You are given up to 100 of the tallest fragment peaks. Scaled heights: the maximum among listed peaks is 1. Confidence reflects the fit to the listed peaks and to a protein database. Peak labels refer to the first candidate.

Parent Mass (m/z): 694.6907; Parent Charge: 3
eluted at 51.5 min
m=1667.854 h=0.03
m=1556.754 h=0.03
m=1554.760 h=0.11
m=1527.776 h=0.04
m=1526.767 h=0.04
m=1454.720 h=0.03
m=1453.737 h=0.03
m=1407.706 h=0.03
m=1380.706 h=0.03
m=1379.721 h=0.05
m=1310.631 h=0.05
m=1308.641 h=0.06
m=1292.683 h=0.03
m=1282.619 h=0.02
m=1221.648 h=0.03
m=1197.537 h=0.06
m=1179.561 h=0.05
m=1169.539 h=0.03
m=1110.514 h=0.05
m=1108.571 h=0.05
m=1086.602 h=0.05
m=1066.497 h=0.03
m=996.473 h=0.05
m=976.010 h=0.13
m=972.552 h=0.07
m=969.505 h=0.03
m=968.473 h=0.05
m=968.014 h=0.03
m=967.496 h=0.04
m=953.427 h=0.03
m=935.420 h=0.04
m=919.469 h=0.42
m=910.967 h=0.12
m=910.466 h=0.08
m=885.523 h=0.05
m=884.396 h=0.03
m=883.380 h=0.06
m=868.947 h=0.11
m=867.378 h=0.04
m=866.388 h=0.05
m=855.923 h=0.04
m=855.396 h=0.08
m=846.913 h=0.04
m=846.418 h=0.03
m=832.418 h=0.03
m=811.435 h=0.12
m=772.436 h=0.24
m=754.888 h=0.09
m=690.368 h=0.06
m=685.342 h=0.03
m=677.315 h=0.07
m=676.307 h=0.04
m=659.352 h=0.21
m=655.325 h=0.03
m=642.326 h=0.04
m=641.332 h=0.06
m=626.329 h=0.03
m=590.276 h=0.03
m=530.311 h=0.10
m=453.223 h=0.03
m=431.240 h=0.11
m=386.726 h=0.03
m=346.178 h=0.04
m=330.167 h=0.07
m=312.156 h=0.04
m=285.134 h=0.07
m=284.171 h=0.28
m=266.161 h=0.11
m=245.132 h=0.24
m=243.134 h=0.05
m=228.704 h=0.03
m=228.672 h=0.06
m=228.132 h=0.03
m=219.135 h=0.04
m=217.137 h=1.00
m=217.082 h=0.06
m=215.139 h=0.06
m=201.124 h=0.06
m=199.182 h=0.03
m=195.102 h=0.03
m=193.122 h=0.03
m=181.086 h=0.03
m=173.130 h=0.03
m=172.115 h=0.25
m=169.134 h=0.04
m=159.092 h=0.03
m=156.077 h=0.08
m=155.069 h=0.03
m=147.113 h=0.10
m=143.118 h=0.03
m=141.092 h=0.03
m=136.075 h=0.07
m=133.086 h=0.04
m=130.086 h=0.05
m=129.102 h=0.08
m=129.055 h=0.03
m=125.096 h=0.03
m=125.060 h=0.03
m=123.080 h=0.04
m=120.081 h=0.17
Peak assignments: -
Match: unknown
Neutral mass: 2081.050 Da

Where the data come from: Digestion was done with trypsin. The instrument was Q Exactive HF, and the fragmentation method was HCD.